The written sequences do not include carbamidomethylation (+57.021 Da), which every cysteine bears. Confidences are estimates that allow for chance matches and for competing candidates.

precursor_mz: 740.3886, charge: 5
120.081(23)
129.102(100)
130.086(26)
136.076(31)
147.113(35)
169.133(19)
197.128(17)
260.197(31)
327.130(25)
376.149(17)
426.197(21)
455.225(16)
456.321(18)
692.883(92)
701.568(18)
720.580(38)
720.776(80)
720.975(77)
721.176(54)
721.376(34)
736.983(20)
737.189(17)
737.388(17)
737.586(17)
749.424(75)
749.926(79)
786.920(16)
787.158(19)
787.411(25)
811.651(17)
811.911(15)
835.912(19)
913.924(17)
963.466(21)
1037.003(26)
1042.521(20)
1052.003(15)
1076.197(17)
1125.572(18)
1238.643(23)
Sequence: VPNDKYYGAQTVRSTMNFKIGGVTERMPTPVIK (good)
Modified residues: none | Intensity explained: 77% | Source protein: Fumarate hydratase, mitochondrial (FH, P07954) | Position in protein: 62-94 | Residues whose order the peaks leave open: N3-D4, K5-N17, G21-T29, P30-V31
Fragment assignments:
- y1, 147.11
- y2, 260.20
- y4, 456.32
- y13²⁺, 692.88
- y14²⁺, 749.42
- y32⁵⁺, 720.58
- b2, 197.13
- b4, 426.20
- b17²⁺, 963.47
- b18²⁺, 1037.00
- y1-H2O, 129.10
- y1-NH3, 130.09
- a2, 169.13
- prec-NH3⁵⁺, 736.98
- int PND, 327.13
- int KYY, 455.23
- immonium F, 120.08
- immonium Y, 136.08
- y32⁵⁺ isotope, 720.78
- y32⁵⁺ 2nd isotope, 720.98
- y32⁵⁺ 3rd isotope, 721.18
- prec-NH3⁵⁺ isotope, 737.19
- prec-NH3⁵⁺ 2nd isotope, 737.39
- prec-NH3⁵⁺ 3rd isotope, 737.59
- y14²⁺ isotope, 749.93

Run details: The sample was obtained from Homo sapiens. The protein sample was treated with trypsin for digestion. Fragmentation type: HCD.